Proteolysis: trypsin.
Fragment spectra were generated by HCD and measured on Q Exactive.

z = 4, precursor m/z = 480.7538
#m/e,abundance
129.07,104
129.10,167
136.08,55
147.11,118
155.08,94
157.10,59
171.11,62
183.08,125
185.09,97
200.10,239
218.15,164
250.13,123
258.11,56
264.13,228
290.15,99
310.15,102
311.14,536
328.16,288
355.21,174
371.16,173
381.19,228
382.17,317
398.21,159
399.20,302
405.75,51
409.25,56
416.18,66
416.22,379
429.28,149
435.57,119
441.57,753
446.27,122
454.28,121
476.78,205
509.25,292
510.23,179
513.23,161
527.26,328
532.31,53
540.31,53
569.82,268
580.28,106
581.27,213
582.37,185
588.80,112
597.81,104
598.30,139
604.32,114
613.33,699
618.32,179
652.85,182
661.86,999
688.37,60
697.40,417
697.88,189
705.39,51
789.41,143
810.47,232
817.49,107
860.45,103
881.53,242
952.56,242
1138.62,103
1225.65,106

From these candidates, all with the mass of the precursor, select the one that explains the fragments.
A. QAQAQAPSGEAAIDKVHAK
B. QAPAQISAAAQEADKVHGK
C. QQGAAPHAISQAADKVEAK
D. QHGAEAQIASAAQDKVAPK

A

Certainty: almost certain
Peak identities:
y1-H2O	129.10
y1	147.11
int. PS-CO	157.10
b2-NH3	183.08
int. PS	185.09
b2	200.10
y2	218.15
int. GEA	258.11
b3-H2O	310.15
b3-NH3	311.14
b3	328.16
y3	355.21
int. PSGE	371.16
b4-H2O	381.19
b4-NH3	382.17
b4	399.20
y7^2+	405.75
y13^3+	441.57
y4	454.28
y9^2+	476.78
b5-H2O	509.25
b5-NH3	510.23
int. PSGEAA	513.23
b5	527.26
y11^2+	569.82
b6-H2O	580.28
b6-NH3	581.27
y5	582.37
y12-H2O^2+	604.32
y12^2+	613.33
y13-H2O^2+	652.85
y13^2+	661.86
y14-H2O^2+	688.37
y6	697.40
y7	810.47
y8	881.53
y9	952.56
y11	1138.62
y12	1225.65